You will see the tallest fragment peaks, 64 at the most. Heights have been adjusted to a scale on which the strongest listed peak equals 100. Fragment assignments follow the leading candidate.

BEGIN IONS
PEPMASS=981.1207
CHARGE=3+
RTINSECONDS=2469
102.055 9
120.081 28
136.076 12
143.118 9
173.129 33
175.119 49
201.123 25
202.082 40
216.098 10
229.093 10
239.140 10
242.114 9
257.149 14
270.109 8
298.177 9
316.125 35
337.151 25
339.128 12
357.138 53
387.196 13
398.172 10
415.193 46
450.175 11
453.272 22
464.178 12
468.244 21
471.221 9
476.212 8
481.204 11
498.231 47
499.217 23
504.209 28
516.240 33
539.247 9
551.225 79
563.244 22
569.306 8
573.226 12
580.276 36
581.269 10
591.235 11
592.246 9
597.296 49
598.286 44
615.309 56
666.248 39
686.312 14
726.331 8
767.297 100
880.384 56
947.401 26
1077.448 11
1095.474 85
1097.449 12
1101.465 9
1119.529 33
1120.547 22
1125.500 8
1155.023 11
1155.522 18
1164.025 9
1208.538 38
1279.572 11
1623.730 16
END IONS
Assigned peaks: y(1) +R (175.119), y(3) +C(cam)D (450.175), y(4) +T (551.225), y(5) +D (666.248), y(6) +T (767.297), y(7) +I (880.384), y(9) +NT (1095.474), y(10) +L (1208.538), y(11) +A (1279.572), y(15) (1623.730), y(22)++ (1164.025), b(2) +TV (201.123), b(5) +SNN (516.240), b(6) +V (615.309), y(9)-H2O (1077.448), y(22)-H2O++ (1155.023), y(22)-NH3++ (1155.522), b(5)-H2O (498.231), b(5)-NH3 (499.217), b(6)-H2O (597.296), b(6)-NH3 (598.286), b(11)-NH3 (1101.465), a(2) (173.129), internal SN (202.082), internal NT (216.098), internal NN (229.093), internal PGS (242.114), internal SNN (316.125), internal PGSD (357.138), internal VSNN (415.193), internal PGSDF (504.209), F immonium (120.081)
Putative peptide: TVSNNVPGSDFSIGADTALNTITDTC(cam)DR
Estimated probability: 0.90
PTMs: carbamidomethylation on C26 | Monoisotopic mass: 2940.3407 Da | Mass error: -0.1 ppm | Intensity explained: 71% | Bond coverage: 13 of 27 | Protein: ATP-dependent 6-phosphofructokinase, platelet type (PFKP, Q01813) | Neutral mass: 2940.340 Da

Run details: The sample comes from Homo sapiens. How were the ions fragmented? By HCD.